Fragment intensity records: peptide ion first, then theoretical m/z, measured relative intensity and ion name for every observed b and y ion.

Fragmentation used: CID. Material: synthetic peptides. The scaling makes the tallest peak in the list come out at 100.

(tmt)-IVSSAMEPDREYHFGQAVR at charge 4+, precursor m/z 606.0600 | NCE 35
> Peak: 175.119 / 3 y1
> Peak: 237.145 / 2 y4 2+
> Peak: 272.149 / 1 y7 3+
> Peak: 274.187 / 3 y2
> Peak: 339.190 / 7 y6 2+
> Peak: 343.254 / 8 b1
> Peak: 345.224 / 9 y3
> Peak: 369.517 / 1 y9 3+
> Peak: 407.720 / 18 y7 2+
> Peak: 421.551 / 35 y10 3+
> Peak: 442.323 / 7 b2
> Peak: 459.893 / 4 y11 3+
> Peak: 473.283 / 26 y4
> Peak: 489.251 / 2 y8 2+
> Peak: 492.244 / 54 y12 3+
> Peak: 529.355 / 12 b3
> Peak: 530.305 / 100 y5
> Peak: 535.259 / 11 y13 3+
> Peak: 553.773 / 7 y9 2+
> Peak: 578.939 / 29 y14 3+
> Peak: 582.289 / 7 b13 3+
> Peak: 616.387 / 22 b4
> Peak: 631.823 / 30 y10 2+
> Peak: 650.319 / 3 b15 3+
> Peak: 658.348 / 9 b10 2+
> Peak: 660.639 / 8 y17 3+
> Peak: 677.373 / 97 y6
> Peak: 687.424 / 60 b5
> Peak: 689.337 / 10 y11 2+
> Peak: 693.005 / 20 b16 3+
> Peak: 716.684 / 15 b17 3+
> Peak: 722.869 / 70 b11 2+
> Peak: 737.863 / 96 y12 2+
> Peak: 749.707 / 13 b18 3+
> Peak: 802.384 / 37 y13 2+
> Peak: 804.400 / 76 b12 2+
> Peak: 814.432 / 6 y7
> Peak: 818.464 / 22 b6
> Peak: 867.904 / 16 y14 2+
> Peak: 872.930 / 55 b13 2+
> Peak: 903.423 / 6 y15 2+
> Peak: 946.464 / 4 b14 2+
> Peak: 947.507 / 17 b7
> Peak: 974.975 / 1 b15 2+
> Peak: 977.495 / 1 y8
> Peak: 990.455 / 2 y17 2+
> Peak: 1039.989 / 1 y18 2+
> Peak: 1159.587 / 6 b9

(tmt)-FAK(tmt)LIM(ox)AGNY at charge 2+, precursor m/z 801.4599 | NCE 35
> Peak: 516.354 / 38 b5 2+
> Peak: 589.872 / 23 b6 2+
> Peak: 625.391 / 31 b7 2+
> Peak: 653.901 / 23 b8 2+
> Peak: 710.923 / 100 b9 2+
> Peak: 918.618 / 15 b4
> Peak: 1031.702 / 23 b5

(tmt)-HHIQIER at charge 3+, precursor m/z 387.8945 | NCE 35
> Peak: 175.119 / 19 y1
> Peak: 252.648 / 57 b2 2+
> Peak: 273.156 / 2 y4 2+
> Peak: 304.162 / 6 y2
> Peak: 309.190 / 34 b3 2+
> Peak: 329.698 / 25 y5 2+
> Peak: 367.229 / 62 b1
> Peak: 373.219 / 46 b4 2+
> Peak: 398.227 / 23 y6 2+
> Peak: 417.246 / 43 y3
> Peak: 429.761 / 5 b5 2+
> Peak: 494.282 / 16 b6 2+
> Peak: 504.288 / 95 b2
> Peak: 545.304 / 100 y4
> Peak: 617.372 / 7 b3
> Peak: 658.388 / 22 y5
> Peak: 795.447 / 1 y6

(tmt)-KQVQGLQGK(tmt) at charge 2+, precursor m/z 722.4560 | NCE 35
> Peak: 358.265 / 3 b1
> Peak: 376.276 / 68 y1
> Peak: 506.311 / 19 b7 2+
> Peak: 543.827 / 2 y8 2+
> Peak: 585.392 / 91 b3
> Peak: 674.440 / 10 y4
> Peak: 713.451 / 31 b4
> Peak: 770.472 / 2 b5
> Peak: 859.520 / 100 y6
> Peak: 1068.636 / 46 b8
> Peak: 1086.647 / 42 y8

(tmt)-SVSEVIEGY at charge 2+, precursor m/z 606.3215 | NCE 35
> Peak: 182.081 / 18 y1
> Peak: 239.103 / 23 y2
> Peak: 368.145 / 41 y3
> Peak: 416.271 / 9 b2
> Peak: 481.229 / 18 y4
> Peak: 503.303 / 5 b3
> Peak: 580.298 / 9 y5
> Peak: 632.345 / 9 b4
> Peak: 731.414 / 41 b5
> Peak: 844.498 / 100 b6
> Peak: 973.540 / 64 b7
> Peak: 1030.562 / 32 b8

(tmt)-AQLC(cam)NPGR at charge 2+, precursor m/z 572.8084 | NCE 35
> Peak: 175.119 / 26 y1
> Peak: 222.122 / 1 y4 2+
> Peak: 301.207 / 19 b1
> Peak: 302.137 / 6 y5 2+
> Peak: 329.193 / 33 y3
> Peak: 429.266 / 39 b2
> Peak: 443.236 / 14 y4
> Peak: 542.350 / 42 b3
> Peak: 603.267 / 21 y5
> Peak: 702.381 / 21 b4
> Peak: 716.351 / 31 y6
> Peak: 816.424 / 100 b5
> Peak: 844.409 / 40 y7
> Peak: 913.476 / 5 b6
> Peak: 970.498 / 39 b7

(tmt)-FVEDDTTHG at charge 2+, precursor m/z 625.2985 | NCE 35
> Peak: 213.098 / 46 y2
> Peak: 314.146 / 11 y3
> Peak: 377.239 / 10 b1
> Peak: 415.194 / 27 y4
> Peak: 437.183 / 2 y8 2+
> Peak: 476.307 / 10 b2
> Peak: 530.221 / 33 y5
> Peak: 587.783 / 57 b8 2+
> Peak: 605.350 / 21 b3
> Peak: 645.247 / 7 y6
> Peak: 720.377 / 61 b4
> Peak: 774.290 / 3 y7
> Peak: 835.404 / 81 b5
> Peak: 873.358 / 6 y8
> Peak: 936.451 / 31 b6
> Peak: 1037.499 / 100 b7

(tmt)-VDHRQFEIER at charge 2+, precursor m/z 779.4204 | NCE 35
> Peak: 329.239 / 7 b1
> Peak: 417.246 / 16 y3
> Peak: 433.246 / 2 b5 2+
> Peak: 444.266 / 92 b2
> Peak: 546.288 / 3 y4
> Peak: 557.791 / 100 y8 2+
> Peak: 571.301 / 4 b7 2+
> Peak: 581.324 / 2 b3
> Peak: 615.305 / 7 y9 2+
> Peak: 627.843 / 5 b8 2+
> Peak: 692.365 / 25 b9 2+
> Peak: 693.357 / 10 y5
> Peak: 737.426 / 8 b4
> Peak: 821.415 / 8 y6
> Peak: 865.484 / 1 b5
> Peak: 1012.553 / 2 b6
> Peak: 1114.575 / 63 y8
> Peak: 1141.595 / 13 b7
> Peak: 1229.602 / 2 y9
> Peak: 1254.679 / 1 b8
> Peak: 1383.722 / 19 b9

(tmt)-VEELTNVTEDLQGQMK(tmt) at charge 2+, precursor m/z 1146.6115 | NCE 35
> Peak: 329.239 / 3 b1
> Peak: 376.276 / 15 y1
> Peak: 458.281 / 21 b2
> Peak: 507.316 / 16 y2
> Peak: 587.324 / 43 b3
> Peak: 589.308 / 2 y8 2+
> Peak: 635.375 / 8 y3
> Peak: 692.396 / 45 y4
> Peak: 700.408 / 33 b4
> Peak: 796.911 / 1 y12 2+
> Peak: 801.456 / 24 b5
> Peak: 820.455 / 21 y5
> Peak: 915.498 / 55 b6
> Peak: 917.975 / 8 y14 2+
> Peak: 933.539 / 100 y6
> Peak: 982.496 / 1 y15 2+
> Peak: 1014.567 / 71 b7
> Peak: 1048.566 / 39 y7
> Peak: 1115.615 / 37 b8
> Peak: 1177.608 / 20 y8
> Peak: 1244.657 / 15 b9
> Peak: 1278.656 / 69 y9
> Peak: 1359.684 / 70 b10
> Peak: 1377.724 / 20 y10
> Peak: 1472.768 / 12 b11
> Peak: 1491.767 / 25 y11
> Peak: 1592.815 / 26 y12
> Peak: 1600.827 / 19 b12
> Peak: 1657.848 / 4 b13
> Peak: 1705.899 / 12 y13
> Peak: 1785.907 / 8 b14
> Peak: 1834.942 / 7 y14
> Peak: 1916.947 / 7 b15
> Peak: 1963.984 / 9 y15

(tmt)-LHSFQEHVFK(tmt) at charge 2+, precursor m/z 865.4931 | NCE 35
> Peak: 343.254 / 20 b1
> Peak: 376.276 / 90 y1
> Peak: 480.313 / 30 b2
> Peak: 523.344 / 100 y2
> Peak: 554.790 / 10 b7 2+
> Peak: 567.345 / 30 b3
> Peak: 622.413 / 20 y3
> Peak: 625.840 / 10 y8 2+
> Peak: 694.370 / 90 y9 2+
> Peak: 714.414 / 30 b4
> Peak: 759.471 / 60 y4
> Peak: 842.472 / 70 b5
> Peak: 888.514 / 20 y5
> Peak: 971.515 / 60 b6
> Peak: 1016.573 / 20 y6
> Peak: 1108.574 / 30 b7
> Peak: 1163.641 / 20 y7
> Peak: 1207.642 / 50 b8
> Peak: 1250.673 / 60 y8
> Peak: 1354.711 / 60 b9
> Peak: 1387.732 / 60 y9

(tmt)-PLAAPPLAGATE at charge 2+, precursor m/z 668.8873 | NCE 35
> Peak: 249.108 / 14 y2
> Peak: 320.145 / 1 y3
> Peak: 377.167 / 4 y4
> Peak: 440.307 / 5 b2
> Peak: 448.204 / 13 y5
> Peak: 511.344 / 12 b3
> Peak: 582.381 / 100 b4
> Peak: 679.434 / 2 b5
> Peak: 755.393 / 80 y8
> Peak: 826.430 / 9 y9
> Peak: 889.571 / 31 b7
> Peak: 897.468 / 4 y10
> Peak: 960.608 / 39 b8
> Peak: 1017.629 / 11 b9
> Peak: 1088.667 / 35 b10